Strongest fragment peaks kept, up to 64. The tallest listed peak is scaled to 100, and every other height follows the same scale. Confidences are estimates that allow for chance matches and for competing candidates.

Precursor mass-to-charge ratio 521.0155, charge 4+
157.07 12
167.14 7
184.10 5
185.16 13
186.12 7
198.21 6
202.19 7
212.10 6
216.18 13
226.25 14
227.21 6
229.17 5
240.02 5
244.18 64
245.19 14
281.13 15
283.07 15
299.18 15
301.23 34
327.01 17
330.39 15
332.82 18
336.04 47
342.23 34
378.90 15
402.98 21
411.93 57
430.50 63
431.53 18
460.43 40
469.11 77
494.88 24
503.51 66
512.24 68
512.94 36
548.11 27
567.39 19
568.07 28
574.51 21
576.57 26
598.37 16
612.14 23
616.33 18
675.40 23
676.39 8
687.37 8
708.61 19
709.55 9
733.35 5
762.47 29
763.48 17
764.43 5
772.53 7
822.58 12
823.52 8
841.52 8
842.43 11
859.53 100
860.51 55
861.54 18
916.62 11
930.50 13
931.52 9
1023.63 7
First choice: RK(cam)PPTANNSQAPSTNSEPK
Certainty: moderate
Lower-ranked matches: -
Measured neutral mass: 2080.033 Da
Labelled peaks:
157.07 12 ?
167.14 7 ?
184.10 5 ?
185.16 13 ?
186.12 7 ?
198.21 6 ?
202.19 7 ?
212.10 6 ?
216.18 13 ?
226.25 14 y(2)-H2O+
227.21 6 ?
229.17 5 ?
240.02 5 ?
244.18 64 y(2)+
245.19 14 ?
281.13 15 ?
283.07 15 ?
299.18 15 ?
301.23 34 ?
327.01 17 ?
330.39 15 ?
332.82 18 ?
336.04 47 ?
342.23 34 b(2)+ or b(9)+++
378.90 15 ?
402.98 21 ?
411.93 57 b(7)++
430.50 63 y(8)++
431.53 18 ?
460.43 40 y(4)+
469.11 77 b(8)++
494.88 24 ?
503.51 66 b(14)+++ or b(9)-H2O++
512.24 68 b(9)++
512.94 36 ?
548.11 27 ?
567.39 19 b(10)-H2O++
568.07 28 ?
574.51 21 y(5)+
576.57 26 b(10)++
598.37 16 ?
612.14 23 b(11)++
616.33 18 ?
675.40 23 y(6)+
676.39 8 y(6)+ isotope
687.37 8 y(13)++
708.61 19 b(6)+
709.55 9 b(6)+ isotope
733.35 5 ?
762.47 29 y(7)+
763.48 17 y(7)+ isotope
764.43 5 ?
772.53 7 ?
822.58 12 b(7)+
823.52 8 b(7)+ isotope
841.52 8 y(8)-H2O+
842.43 11 y(8)-NH3+
859.53 100 y(8)+
860.51 55 y(8)+ isotope
861.54 18 ?
916.62 11 ?
930.50 13 y(9)+
931.52 9 y(9)+ isotope
1023.63 7 b(9)+

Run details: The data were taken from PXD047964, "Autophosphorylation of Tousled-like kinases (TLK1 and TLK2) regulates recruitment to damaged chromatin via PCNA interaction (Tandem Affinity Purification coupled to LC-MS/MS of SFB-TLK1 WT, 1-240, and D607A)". Taxonomy: Homo sapiens. SFB-tagged TLK1 baits purified by streptavidin then S-protein agarose from HEK293T lysates; short in-gel trypsin digestion, C18 desalting; nanoLC on CSH C18 column, Orbitrap Fusion Lumos, data-dependent top-10 HCD. Conditions of this sample: strain: HEK293T; material: cells; treatment: tandem affinity purification with SFB-TLK1 bait; extract: streptavidin and S-protein affinity purified complexes. Digestion enzyme: trypsin. Spectrometer: Orbitrap Fusion Lumos. Low-resolution MS/MS; allow 0.5 m/z on fragment masses.